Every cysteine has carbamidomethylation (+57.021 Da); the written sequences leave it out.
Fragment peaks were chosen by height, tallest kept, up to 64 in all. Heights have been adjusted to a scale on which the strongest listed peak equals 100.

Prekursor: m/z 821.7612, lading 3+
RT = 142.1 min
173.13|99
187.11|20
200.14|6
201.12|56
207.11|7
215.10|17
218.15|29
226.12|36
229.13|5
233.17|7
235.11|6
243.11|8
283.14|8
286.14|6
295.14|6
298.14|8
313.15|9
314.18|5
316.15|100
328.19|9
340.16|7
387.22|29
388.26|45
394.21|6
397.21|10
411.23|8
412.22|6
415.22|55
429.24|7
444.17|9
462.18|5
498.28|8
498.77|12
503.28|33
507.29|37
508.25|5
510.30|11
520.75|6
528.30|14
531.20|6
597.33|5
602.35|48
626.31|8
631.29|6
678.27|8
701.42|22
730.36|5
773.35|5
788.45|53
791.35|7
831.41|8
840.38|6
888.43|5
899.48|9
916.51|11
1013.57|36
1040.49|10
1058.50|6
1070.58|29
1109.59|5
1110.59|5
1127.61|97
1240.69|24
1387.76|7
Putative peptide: TVDVISDTGTSFLGGPQSVVDGLAK
Est. probability: 99%
Formula: C107H175N27O39 | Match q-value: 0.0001 | Protein: Aspartic protease 6 (asp-6, O01530) | Location: 271-295 | Organism: Caenorhabditis elegans | Observed mass: 2462.262 Da | Residues whose order the peaks leave open: T1-V2, S6-D7, T10-S11, G22-L23, A24-K25
Annotated peaks: [(173.13, "a2"), (187.11, "int SV"), (200.14, "y2-H2O"), (201.12, "b2"), (207.11, "int SF-CO"), (215.10, "int VD"), (218.15, "y2"), (226.12, "int PQ"), (235.11, "int SF"), (283.14, "int GPQ"), (286.14, "int DGL"), (295.14, "int PQS-H2O"), (298.14, "b3-H2O"), (313.15, "int PQS"), (316.15, "b3"), (328.19, "int DVI"), (340.16, "int GGPQ"), (387.22, "a4"), (388.26, "y4"), (397.21, "b4-H2O"), (412.22, "int PQSV"), (415.22, "b4"), (498.28, "y10-H2O(2+)"), (498.77, "y10-NH3(2+)"), (503.28, "y5"), (507.29, "y10(2+)"), (510.30, "b5-H2O"), (528.30, "b5"), (597.33, "b6-H2O"), (602.35, "y6"), (701.42, "y7"), (730.36, "b7"), (788.45, "y8"), (831.41, "b8"), (888.43, "b9"), (899.48, "y9-NH3"), (916.51, "y9"), (1013.57, "y10"), (1058.50, "b11-H2O"), (1070.58, "y11"), (1109.59, "y12-H2O"), (1110.59, "y12-NH3"), (1127.61, "y12"), (1240.69, "y13"), (1387.76, "y14")]

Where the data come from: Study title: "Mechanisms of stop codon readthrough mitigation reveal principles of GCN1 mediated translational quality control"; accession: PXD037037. Organisms in this study: Caenorhabditis elegans and Homo sapiens. The peptides result from digestion with trypsin. Which instrument and fragmentation? Q Exactive HF and HCD.